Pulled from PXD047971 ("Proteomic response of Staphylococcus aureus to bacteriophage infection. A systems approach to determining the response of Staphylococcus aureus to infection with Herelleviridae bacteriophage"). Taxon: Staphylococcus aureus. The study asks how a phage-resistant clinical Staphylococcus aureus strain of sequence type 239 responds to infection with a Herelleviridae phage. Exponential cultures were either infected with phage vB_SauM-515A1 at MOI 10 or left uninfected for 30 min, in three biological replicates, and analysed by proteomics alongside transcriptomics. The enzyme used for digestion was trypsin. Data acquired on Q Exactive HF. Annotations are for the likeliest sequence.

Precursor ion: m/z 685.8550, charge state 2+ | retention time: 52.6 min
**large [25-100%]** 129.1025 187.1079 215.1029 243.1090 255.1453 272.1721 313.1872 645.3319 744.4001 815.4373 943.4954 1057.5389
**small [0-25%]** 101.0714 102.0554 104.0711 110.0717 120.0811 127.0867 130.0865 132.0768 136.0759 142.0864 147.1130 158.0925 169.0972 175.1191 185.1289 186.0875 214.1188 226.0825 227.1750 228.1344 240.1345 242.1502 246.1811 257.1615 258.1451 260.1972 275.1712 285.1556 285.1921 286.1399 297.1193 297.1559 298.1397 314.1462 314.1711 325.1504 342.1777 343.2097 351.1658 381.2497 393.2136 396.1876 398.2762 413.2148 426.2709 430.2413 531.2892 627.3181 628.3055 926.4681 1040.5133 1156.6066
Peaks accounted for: 175.1191 is y1; 272.1721 is y2; 343.2097 is y3; 430.2413 is y4; 531.2892 is y5; 645.3319 is y6; 744.4001 is y7; 815.4373 is y8; 943.4954 is y9; 1057.5389 is y10; 1156.6066 is y11; 215.1029 is b2; 314.1711 is b3; 158.0925 is y1-NH3; 255.1453 is y2-NH3; 413.2148 is y4-NH3; 628.3055 is y6-NH3; 926.4681 is y9-NH3; 1040.5133 is y10-NH3; 187.1079 is a2; 169.0972 is int(AP); 214.1188 is int(VN); 243.1090 is int(NQ); 285.1556 is int(AVN); 313.1872 is int(VVN); 314.1462 is int(NQA); 342.1777 is int(VNQ); 101.0714 is imm Q
Peptide: DVVNQAVNTSAPR
ID confidence: secure, 99%
Modified residues: none
Formula: C56H95N19O21
Measured neutral mass: 1369.695 Da
Residues the ladder does not order: D1-V2